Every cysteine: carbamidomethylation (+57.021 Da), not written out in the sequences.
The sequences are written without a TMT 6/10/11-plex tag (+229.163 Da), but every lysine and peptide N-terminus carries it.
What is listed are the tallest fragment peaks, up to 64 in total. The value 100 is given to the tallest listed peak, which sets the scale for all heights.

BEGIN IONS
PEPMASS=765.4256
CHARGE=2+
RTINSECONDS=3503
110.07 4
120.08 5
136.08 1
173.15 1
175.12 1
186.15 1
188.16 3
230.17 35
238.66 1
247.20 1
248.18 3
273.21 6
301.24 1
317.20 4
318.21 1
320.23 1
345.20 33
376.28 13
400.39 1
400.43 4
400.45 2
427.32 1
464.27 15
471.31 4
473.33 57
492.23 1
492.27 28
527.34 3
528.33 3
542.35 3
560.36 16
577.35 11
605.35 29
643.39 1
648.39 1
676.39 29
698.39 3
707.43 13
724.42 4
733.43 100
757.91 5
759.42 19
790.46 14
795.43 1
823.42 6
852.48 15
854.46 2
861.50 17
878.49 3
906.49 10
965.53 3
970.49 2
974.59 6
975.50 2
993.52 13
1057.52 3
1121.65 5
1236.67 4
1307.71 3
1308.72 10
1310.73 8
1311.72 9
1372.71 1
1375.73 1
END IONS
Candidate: DFLAM[+15.9949]FSPK [99%]
Precursor error: +0.1 ppm
Intensity explained: 80%
Backbone bonds with an ion: 8 of 8
Source protein: Leupaxin (Lpxn, A0A8I5YCK6)
Location: 273-281
Neutral mass: 1528.837 Da
Stretches of unproven order: none
Annotation: 120.08 -> imm(F); 230.17 -> whole tag; 317.20 -> a1; 345.20 -> b1; 376.28 -> y1; 464.27 -> a2; 473.33 -> y2; 492.27 -> b2; 542.35 -> y3-H2O; 560.36 -> y3; 577.35 -> a3; 605.35 -> b3; 648.39 -> a4; 676.39 -> b4; 707.43 -> y4; 733.43 -> prec-CH4SO^2; 759.42 -> b5-CH4SO; 790.46 -> y5-CH4SO; 795.43 -> a5; 823.42 -> b5; 854.46 -> y5; 861.50 -> y6-CH4SO; 906.49 -> b6-CH4SO; 970.49 -> b6; 974.59 -> y7-CH4SO; 993.52 -> b7-CH4SO; 1057.52 -> b7; 1121.65 -> y8-CH4SO

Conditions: Sample species: Rattus norvegicus. Digest: trypsin. Fragment spectra were generated by HCD and measured on Q Exactive.